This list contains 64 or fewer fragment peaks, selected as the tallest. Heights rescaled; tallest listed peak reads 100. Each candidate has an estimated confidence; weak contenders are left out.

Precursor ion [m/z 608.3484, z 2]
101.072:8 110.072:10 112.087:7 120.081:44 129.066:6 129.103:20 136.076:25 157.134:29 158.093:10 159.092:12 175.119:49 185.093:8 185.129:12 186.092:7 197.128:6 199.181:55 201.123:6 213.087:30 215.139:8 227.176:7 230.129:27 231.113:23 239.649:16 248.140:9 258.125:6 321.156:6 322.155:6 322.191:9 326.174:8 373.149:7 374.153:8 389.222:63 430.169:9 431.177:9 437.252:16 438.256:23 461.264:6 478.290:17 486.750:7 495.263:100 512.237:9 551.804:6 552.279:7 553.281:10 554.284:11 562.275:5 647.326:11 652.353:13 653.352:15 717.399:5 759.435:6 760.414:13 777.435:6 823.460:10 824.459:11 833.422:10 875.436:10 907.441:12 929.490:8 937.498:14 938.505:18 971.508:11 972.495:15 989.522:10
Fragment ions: 175.119 (y1 +R), 322.191 (y2 +F), 478.290 (y3 +R), 777.435 (y6 +IAD), 389.222 (y6^2+), 989.522 (y8 +PD), 495.263 (y8^2+), 551.804 (y9^2+ +I), 227.176 (b2 +LI), 158.093 (y1-17), 461.264 (y3-17), 647.326 (y5-17), 759.435 (y6-18), 760.414 (y6-17), 875.436 (y7-17), 971.508 (y8-18), 972.495 (y8-17), 486.750 (y8-17^2+), 199.181 (a2), 157.134 (int. IA-28), 185.093 (int. PD-28), 185.129 (int. IA), 213.087 (int. PD), 326.174 (int. IPD), 512.237 (int. PDIAD), 112.087 (imm. R-17), 120.081 (imm. F)
Best hit: LIPDIADRFR
Conf.: very high, 99%
Could also be: none
PTMs: none | Molecular formula: C55H90N16O15 | Calculated monoisotopic mass: 1214.6772 Da | Precursor mass error: +4.2 ppm | Intensity explained: 57% | Backbone bonds with an ion: 6 of 9 | Protein: NADH:ubiquinone reductase (non-electrogenic) (nde-2, Q7S2Y9) | Neutral mass: 1214.682 Da

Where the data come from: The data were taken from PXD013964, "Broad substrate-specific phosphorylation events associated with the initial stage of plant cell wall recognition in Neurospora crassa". The sample derives from Neurospora crassa. The sample: strain: FGSC 2489; genotype: wild type; medium: Vogel's salts, pre-grown on 2% sucrose; treatment: D-galacturonic acid + L-rhamnose; dose: 1 mM each; time: 2 minute. The protease here was trypsin. Acquisition instrument: Q Exactive.